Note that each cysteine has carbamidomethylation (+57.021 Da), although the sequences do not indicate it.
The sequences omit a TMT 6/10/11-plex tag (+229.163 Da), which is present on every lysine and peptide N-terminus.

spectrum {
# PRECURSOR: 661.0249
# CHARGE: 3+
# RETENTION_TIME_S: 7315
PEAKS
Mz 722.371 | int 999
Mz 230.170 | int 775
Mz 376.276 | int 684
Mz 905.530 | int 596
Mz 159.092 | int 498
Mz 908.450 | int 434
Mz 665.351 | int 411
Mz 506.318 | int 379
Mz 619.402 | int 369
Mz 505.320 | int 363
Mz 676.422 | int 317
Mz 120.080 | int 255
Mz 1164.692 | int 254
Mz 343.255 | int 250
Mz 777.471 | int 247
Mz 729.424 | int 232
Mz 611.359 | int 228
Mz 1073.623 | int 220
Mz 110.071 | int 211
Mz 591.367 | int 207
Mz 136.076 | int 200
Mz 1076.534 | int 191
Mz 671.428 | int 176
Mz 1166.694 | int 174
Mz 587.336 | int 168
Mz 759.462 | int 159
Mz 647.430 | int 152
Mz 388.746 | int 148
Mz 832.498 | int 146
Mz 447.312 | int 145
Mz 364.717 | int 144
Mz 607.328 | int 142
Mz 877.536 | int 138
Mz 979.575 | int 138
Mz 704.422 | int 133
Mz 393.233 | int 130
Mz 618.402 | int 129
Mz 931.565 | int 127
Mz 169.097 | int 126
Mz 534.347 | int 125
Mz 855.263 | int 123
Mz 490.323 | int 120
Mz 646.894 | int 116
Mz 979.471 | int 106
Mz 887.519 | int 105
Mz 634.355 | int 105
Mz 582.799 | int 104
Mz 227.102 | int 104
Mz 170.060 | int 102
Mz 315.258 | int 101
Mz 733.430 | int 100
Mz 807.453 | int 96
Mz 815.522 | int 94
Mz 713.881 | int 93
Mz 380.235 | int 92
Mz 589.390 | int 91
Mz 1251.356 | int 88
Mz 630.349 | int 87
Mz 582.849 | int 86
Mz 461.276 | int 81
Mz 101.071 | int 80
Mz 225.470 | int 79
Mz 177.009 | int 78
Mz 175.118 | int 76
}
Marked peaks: 101.071 -> Q immonium, 136.076 -> Y immonium, 159.092 -> W immonium, 169.097 -> internal-PA, 230.170 -> intact tag, 376.276 -> y1+, 393.233 -> b1+, 505.320 -> y2+, 506.318 -> b2+, 619.402 -> b3+, 665.351 -> y3+, 676.422 -> b4+, 722.371 -> y4+, 759.462 -> b5-H2O+, 777.471 -> b5+, 877.536 -> a6+, 887.519 -> b6-H2O+, 905.530 -> b6+, 908.450 -> y5+, 1073.623 -> b8+, 1076.534 -> y7+
Best hit: YLLGTQPAWGCEK
Conf.: 99%
Elemental formula: C85[13C]8H143N19[15N]2O24S
Calculated monoisotopic mass: 1980.0545 Da
Cleavages seen: 11 of 12
Source protein: Alpha-MPP (PMPCA, A0ABI8A4T2)
Protein positions: 272-284
Taxon: Felis catus
Measured neutral mass: 1980.053 Da
Stretches of unproven order: P7-A8
Likely interfering peptide: IFVDIEK (2+, m/z 661.41): 490.323 -> b2+, 589.390 -> b3+, 618.402 -> y3+, 704.422 -> b4+, 733.430 -> y4+, 832.498 -> y5+

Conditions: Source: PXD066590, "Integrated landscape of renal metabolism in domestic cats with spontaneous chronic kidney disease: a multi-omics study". Sample species: Felis catus. Experimental condition: material: kidney medulla. Proteolytic enzyme: trypsin. Spectra were acquired on Orbitrap Fusion Lumos.